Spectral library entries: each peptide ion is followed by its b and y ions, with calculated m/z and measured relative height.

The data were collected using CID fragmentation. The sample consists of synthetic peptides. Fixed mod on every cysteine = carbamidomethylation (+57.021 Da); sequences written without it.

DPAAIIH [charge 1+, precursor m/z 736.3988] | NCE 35
- 269.161 10 y2
- 284.124 3 b3
- 355.161 16 b4
- 382.245 3 y3
- 453.282 6 y4
- 468.245 37 b5
- 524.319 6 y5
- 581.329 59 b6
- 621.372 100 y6

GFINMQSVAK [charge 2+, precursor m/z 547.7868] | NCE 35
- 205.097 10 b2
- 218.150 14 y2
- 317.218 8 y3
- 318.181 22 b3
- 332.178 2 y6++
- 404.250 33 y4
- 432.224 11 b4
- 445.742 50 y8++
- 519.276 35 y9++
- 532.309 36 y5
- 563.265 8 b5
- 663.349 32 y6
- 691.323 18 b6
- 777.392 100 y7
- 778.355 27 b7
- 877.424 17 b8
- 890.476 26 y8
- 948.461 16 b9

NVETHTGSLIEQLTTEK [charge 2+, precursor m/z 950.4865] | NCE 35
- 343.161 5 b3
- 377.203 16 y3
- 444.209 5 b4
- 478.251 24 y4
- 526.772 3 b10++
- 537.806 5 y9++
- 581.268 16 b5
- 591.335 16 y5
- 655.323 5 b12++
- 682.315 43 b6
- 711.865 8 b13++
- 719.393 38 y6
- 728.886 43 y13++
- 739.337 11 b7
- 762.389 11 b14++
- 779.410 57 y14++
- 812.912 5 b15++
- 826.369 35 b8
- 843.931 27 y15++
- 848.436 54 y7
- 877.434 11 b16++
- 893.465 19 y16++
- 939.453 14 b9
- 961.520 30 y8
- 1052.537 38 b10
- 1074.604 35 y9
- 1161.636 24 y10
- 1181.580 27 b11
- 1218.658 100 y11
- 1309.638 19 b12
- 1319.705 92 y12
- 1422.722 22 b13
- 1456.764 32 y13
- 1523.770 8 b14
- 1557.812 16 y14
- 1624.818 3 b15
- 1686.854 5 y15
- 1753.860 5 b16

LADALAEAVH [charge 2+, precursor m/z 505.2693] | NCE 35
- 156.077 17 y1
- 185.128 17 b2
- 255.145 5 y2
- 300.155 17 b3
- 320.177 2 y6++
- 326.182 13 y3
- 355.695 4 y7++
- 371.193 24 b4
- 413.209 13 y8++
- 448.727 30 y9++
- 455.225 39 y4
- 484.277 83 b5
- 526.262 100 y5
- 555.314 29 b6
- 639.346 48 y6
- 684.356 12 b7
- 710.383 17 y7
- 755.393 7 b8
- 825.410 62 y8
- 854.462 17 b9
- 896.447 5 y9

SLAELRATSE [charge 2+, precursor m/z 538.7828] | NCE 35
- 201.123 36 b2
- 235.092 39 y2
- 272.160 10 b3
- 282.143 3 y5++
- 335.698 2 b6++
- 336.140 6 y3
- 371.216 5 b7++
- 401.203 17 b4
- 403.206 3 y7++
- 407.177 17 y4
- 421.740 17 b8++
- 438.725 43 y8++
- 465.256 10 b9++
- 514.287 14 b5
- 563.278 31 y5
- 670.388 39 b6
- 676.362 34 y6
- 741.425 17 b7
- 805.405 29 y7
- 842.473 90 b8
- 876.442 100 y8
- 929.505 24 b9

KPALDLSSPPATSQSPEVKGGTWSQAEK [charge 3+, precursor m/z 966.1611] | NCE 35
- 347.193 4 y3
- 410.276 5 b4
- 425.209 1 y7++
- 453.719 2 y8++
- 455.256 3 b9++
- 475.251 2 y4
- 482.230 4 y9++
- 525.303 9 b5
- 539.301 2 b11++
- 546.278 6 y10++
- 562.283 7 y5
- 589.824 3 b12++
- 595.812 12 y11++
- 633.340 5 b13++
- 638.387 12 b6
- 660.333 2 y12++
- 697.370 2 b14++
- 708.859 16 y13++
- 725.419 13 b7
- 740.886 5 b15++
- 748.362 8 y6
- 752.376 18 y14++
- 789.412 4 b16++
- 812.451 34 b8
- 816.405 4 y15++
- 849.410 6 y7
- 853.933 8 b17++
- 859.921 8 y16++
- 903.468 10 b18++
- 906.432 10 y8
- 909.504 10 b9
- 910.445 15 y17++
- 945.963 25 y18++
- 994.490 12 y19++
- 1024.537 3 b21++
- 1043.016 100 y20++
- 1075.060 6 b22++
- 1077.594 7 b11
- 1086.532 33 y21++
- 1091.548 18 y10
- 1130.048 34 y22++
- 1168.100 5 b23++
- 1178.642 11 b12
- 1186.590 34 y23++
- 1190.616 10 y11
- 1211.616 4 b24++
- 1244.104 8 y24++
- 1265.674 5 b13
- 1275.645 2 b25++
- 1300.646 20 y25++
- 1311.164 8 b26++
- 1319.659 3 y12
- 1336.164 5 y26++
- 1375.685 12 b27++
- 1393.732 6 b14
- 1416.712 17 y13
- 1480.764 10 b15
- 1503.744 6 y14
- 1631.802 1 y15
- 1706.859 2 b17
- 1718.834 1 y16
- 1805.928 2 b18

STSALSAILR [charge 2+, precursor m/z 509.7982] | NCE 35
- 175.119 10 y1
- 189.087 18 b2
- 276.119 2 b3
- 288.203 25 y2
- 336.724 2 y6++
- 347.156 11 b4
- 401.287 30 y3
- 415.758 20 y8++
- 460.240 37 b5
- 466.282 3 y9++
- 472.324 42 y4
- 547.272 17 b6
- 559.356 100 y5
- 618.309 11 b7
- 672.440 44 y6
- 731.393 10 b8
- 743.477 16 y7
- 830.509 64 y8
- 844.477 10 b9

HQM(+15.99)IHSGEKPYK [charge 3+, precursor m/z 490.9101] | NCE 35
- 266.125 15 b2
- 332.687 77 y5++
- 375.671 15 b6++
- 404.714 31 y7++
- 407.229 15 y3
- 413.160 100 b3
- 468.703 31 b8++
- 473.243 23 y8++
- 526.244 23 b4
- 532.751 23 b9++
- 535.324 8 y4
- 581.277 15 b10++
- 603.303 15 y10++
- 663.303 85 b5
- 664.366 23 y5
- 667.332 46 y11++
- 721.388 15 y6
- 808.420 46 y7

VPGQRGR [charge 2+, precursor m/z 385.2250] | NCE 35
- 175.119 100 y1
- 197.128 2 b2
- 232.140 2 y2
- 254.150 4 b3
- 258.654 2 y4++
- 269.658 2 b5++
- 287.164 20 y5++
- 298.169 32 b6++
- 335.691 67 y6++
- 516.300 2 y4
- 538.310 2 b5
- 573.322 5 y5
- 595.331 3 b6
- 670.374 2 y6

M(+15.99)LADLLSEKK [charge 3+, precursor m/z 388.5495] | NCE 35
- 246.145 16 y4++
- 261.127 8 b2
- 275.208 12 y2
- 302.687 16 y5++
- 359.229 28 y6++
- 416.742 8 y7++
- 447.191 12 b4
- 452.261 100 y8++
- 491.282 32 y4
- 509.268 24 b9++
- 560.275 16 b5

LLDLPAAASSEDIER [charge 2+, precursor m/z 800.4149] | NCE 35
- 304.162 1 y2
- 342.202 26 b3
- 417.246 2 y3
- 455.286 10 b4
- 532.273 3 y4
- 552.339 1 b5
- 573.275 16 y11++
- 623.376 2 b6
- 629.817 7 y12++
- 661.315 4 y5
- 687.331 2 y13++
- 694.413 6 b7
- 748.347 10 y6
- 765.451 8 b8
- 835.379 23 y7
- 852.483 3 b9
- 906.416 22 y8
- 939.515 1 b10
- 977.453 10 y9
- 1048.491 5 y10
- 1068.557 1 b11
- 1145.543 100 y11
- 1183.584 1 b12
- 1258.627 3 y12
- 1296.668 1 b13
- 1373.654 5 y13

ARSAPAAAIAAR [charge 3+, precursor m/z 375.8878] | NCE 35
- 175.119 3 y1
- 215.642 13 y4++
- 242.137 2 b5++
- 246.156 21 y2
- 251.161 19 y5++
- 277.656 6 b6++
- 286.679 10 y6++
- 313.174 40 b7++
- 317.193 70 y3
- 348.693 100 b8++
- 405.235 100 b9++
- 430.277 50 y4
- 440.754 29 b10++
- 449.759 1 y10++
- 476.272 3 b11++
- 501.314 19 y5
- 554.305 10 b6
- 572.352 4 y6
- 625.342 18 b7
- 696.379 30 b8